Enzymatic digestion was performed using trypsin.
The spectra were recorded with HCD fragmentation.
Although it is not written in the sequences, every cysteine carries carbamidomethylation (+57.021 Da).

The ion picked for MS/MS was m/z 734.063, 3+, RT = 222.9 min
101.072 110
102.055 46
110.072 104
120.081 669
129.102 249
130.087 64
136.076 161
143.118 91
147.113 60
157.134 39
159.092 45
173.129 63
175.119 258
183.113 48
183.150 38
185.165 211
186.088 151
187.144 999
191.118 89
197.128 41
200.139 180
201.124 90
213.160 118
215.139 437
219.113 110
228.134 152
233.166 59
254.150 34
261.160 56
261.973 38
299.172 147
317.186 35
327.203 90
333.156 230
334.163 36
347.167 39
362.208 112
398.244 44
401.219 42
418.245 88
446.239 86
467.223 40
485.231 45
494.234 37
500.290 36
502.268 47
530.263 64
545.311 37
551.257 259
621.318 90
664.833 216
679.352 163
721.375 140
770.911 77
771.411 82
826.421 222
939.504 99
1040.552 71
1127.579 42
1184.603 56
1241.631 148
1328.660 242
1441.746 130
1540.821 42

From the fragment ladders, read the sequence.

The precursor's neutral mass is 2199.167 Da, given m/z 734.063 and charge 3+.

Starting from water plus a proton (19.018), the y series reads from the C-terminus:
y1 175.119: +156.101 = R
y3 347.167: +172.048 = tentatively D + G, order unknown
y4 494.234: +147.067 = F
y5 551.257: +57.023 = G
y6 679.352: +128.095 = K
y7 826.421: +147.069 = F
y8 939.504: +113.083 = L/I
y9 1040.552: +101.048 = T
y10 1127.579: +87.027 = S
y11 1184.603: +57.024 = G
y12 1241.631: +57.028 = G
y13 1328.660: +87.029 = S
y14 1441.746: +113.086 = L/I
y15 1540.821: +99.075 = V
What is left from the last y ion to MH+: 659.35 = an unresolved gap

b series read N-terminus first; origin at a proton (1.007):
b2 215.139: +214.132 = tentatively L/I + T, order unknown
b3 362.208: +147.069 = F

b 362.208 plus y 1540.821 differs from the neutral mass plus two protons by 298.15 = an unresolved gap

Reading, N- to C-terminus: (214.132 Da)F(298.15 Da)VLSGGSTLFKGF(172.048 Da)R (unresolved stretches are given as masses). Mass does not tell L from I, so L stands for either.

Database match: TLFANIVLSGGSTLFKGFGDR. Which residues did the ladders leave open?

The gap of 214.132 is TL, calculated 214.132.
The gap of 298.15 is ANI, calculated 298.164.
The gap of 172.048 is GD, calculated 172.048.
Whole peptide: calculated 2199.169 Da, measured 2199.167.

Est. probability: 0.99
Fragment ions: y1 at 175.119, y3 at 347.167, y4 at 494.234, y5 at 551.257, y6 at 679.352, y7 at 826.421, y8 at 939.504, y9 at 1040.552, y10 at 1127.579, y11 at 1184.603, y12 at 1241.631, y12^2 at 621.318, y13 at 1328.660, y13^2 at 664.833, y14 at 1441.746, y14^2 at 721.375, y15 at 1540.821, y15^2 at 770.911, b2 at 215.139, b3 at 362.208, b2-H2O at 197.128, b5-NH3 at 530.263, a2 at 187.144, int. LS-CO at 173.129, int. LS-H2O at 183.113, int. IV-CO at 185.165, int. AN at 186.088, int. FA-CO at 191.118, int. NI-CO at 200.139, int. LS at 201.124, int. IV at 213.160, int. FA at 219.113, int. NI at 228.134, int. LF-CO at 233.166, int. LF at 261.160, int. ANI at 299.172, int. NIV at 327.203, int. FAN at 333.156, int. LFAN at 446.239, F immonium at 120.081, y15^2 M+1 at 771.411